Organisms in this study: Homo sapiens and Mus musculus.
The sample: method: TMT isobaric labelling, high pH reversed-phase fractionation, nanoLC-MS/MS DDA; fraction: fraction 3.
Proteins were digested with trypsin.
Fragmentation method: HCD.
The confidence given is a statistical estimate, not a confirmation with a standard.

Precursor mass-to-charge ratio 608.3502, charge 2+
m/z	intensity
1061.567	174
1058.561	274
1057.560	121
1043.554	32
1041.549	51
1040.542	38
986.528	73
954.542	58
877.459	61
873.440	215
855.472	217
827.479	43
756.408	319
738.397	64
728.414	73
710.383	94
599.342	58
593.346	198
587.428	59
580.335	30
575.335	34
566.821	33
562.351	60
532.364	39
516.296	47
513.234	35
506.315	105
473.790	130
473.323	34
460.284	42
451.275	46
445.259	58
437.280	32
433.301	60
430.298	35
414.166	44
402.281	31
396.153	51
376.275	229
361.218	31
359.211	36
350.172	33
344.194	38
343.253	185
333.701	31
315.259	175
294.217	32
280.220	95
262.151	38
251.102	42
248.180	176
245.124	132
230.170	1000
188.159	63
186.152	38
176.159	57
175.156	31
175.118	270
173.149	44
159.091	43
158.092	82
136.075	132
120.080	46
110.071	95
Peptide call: [TMT6plex]-IYSYVVSR (0.99)
Chemical formula: C54[13C]4H91N12[15N]O15 | Calculated mass: 1214.6862 Da | Backbone bonds with an ion: 7 of 7 | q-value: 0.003 | Precursor neutral mass: 1214.686 Da
Ions assigned: 230.170 -> intact tag, 756.408 -> b4, 175.118 -> y1, 855.472 -> b5, 873.440 -> y7, 593.346 -> b3, 343.253 -> b1, 315.259 -> a1, 136.075 -> immonium Y, 245.124 -> y2-NH3, 506.315 -> b2, 710.383 -> y6, 158.092 -> y1-NH3, 728.414 -> a4, 738.397 -> b4-H2O, 599.342 -> precursor-H2O++, 954.542 -> b6, 396.153 -> YSY-H2O internal, 414.166 -> YSY internal, 827.479 -> a5, 460.284 -> y4, 344.194 -> y3-NH3, 262.151 -> y2, 513.234 -> YSYV internal, 575.335 -> b3-H2O, 350.172 -> SYV internal, 361.218 -> y3